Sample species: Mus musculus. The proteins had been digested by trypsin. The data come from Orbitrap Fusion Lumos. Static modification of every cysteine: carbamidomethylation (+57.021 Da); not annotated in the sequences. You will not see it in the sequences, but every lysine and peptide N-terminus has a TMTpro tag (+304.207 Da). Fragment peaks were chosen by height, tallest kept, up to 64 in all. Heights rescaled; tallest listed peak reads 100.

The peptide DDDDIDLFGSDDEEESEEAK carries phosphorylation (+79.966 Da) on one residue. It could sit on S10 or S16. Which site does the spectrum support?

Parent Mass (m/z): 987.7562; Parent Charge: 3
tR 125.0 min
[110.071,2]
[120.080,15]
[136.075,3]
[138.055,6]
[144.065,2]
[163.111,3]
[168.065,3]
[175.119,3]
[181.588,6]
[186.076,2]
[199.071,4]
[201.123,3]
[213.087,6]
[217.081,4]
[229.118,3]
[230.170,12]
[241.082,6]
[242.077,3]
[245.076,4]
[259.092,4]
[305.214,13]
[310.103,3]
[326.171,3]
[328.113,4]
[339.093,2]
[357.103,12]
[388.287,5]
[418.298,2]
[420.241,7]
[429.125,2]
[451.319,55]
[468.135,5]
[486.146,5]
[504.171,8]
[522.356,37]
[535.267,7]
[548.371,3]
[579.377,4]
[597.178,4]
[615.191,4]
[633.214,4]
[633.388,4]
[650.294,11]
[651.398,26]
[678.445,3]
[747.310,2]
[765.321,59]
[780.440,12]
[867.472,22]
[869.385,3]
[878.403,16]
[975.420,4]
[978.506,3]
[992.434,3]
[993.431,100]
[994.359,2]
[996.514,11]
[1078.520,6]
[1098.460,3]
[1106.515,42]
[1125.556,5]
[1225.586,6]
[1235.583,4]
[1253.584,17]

The observation of y(5) at 867.472, y(6) at 996.514 and y(7) at 1125.556 is consistent with S10 and inconsistent with S16. Assigned site S10: DDDDIDLFGS(+79.97)DDEEESEEAK.

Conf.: 99%
Peak identities: 451.319 is y(1), 522.356 is y(2), 651.398 is y(3), 780.440 is y(4), 867.472 is y(5), 996.514 is y(6), 1125.556 is y(7), 420.241 is b(1), 535.267 is b(2), 650.294 is b(3), 765.321 is b(4), 878.403 is b(5), 993.431 is b(6), 1106.515 is b(7), 1253.584 is b(8), 633.388 is y(3)-H2O, 978.506 is y(6)-H2O, 747.310 is b(4)-H2O, 975.420 is b(6)-H2O, 1235.583 is b(8)-H2O, 1078.520 is a(7), 1225.586 is a(8), 199.071 is internal ES-H2O, 201.123 is internal DI-CO, 217.081 is internal ES, 229.118 is internal DI, 241.082 is internal EE-H2O, 245.076 is internal DE, 259.092 is internal EE, 120.080 is Imm-F, 305.214 is tag ion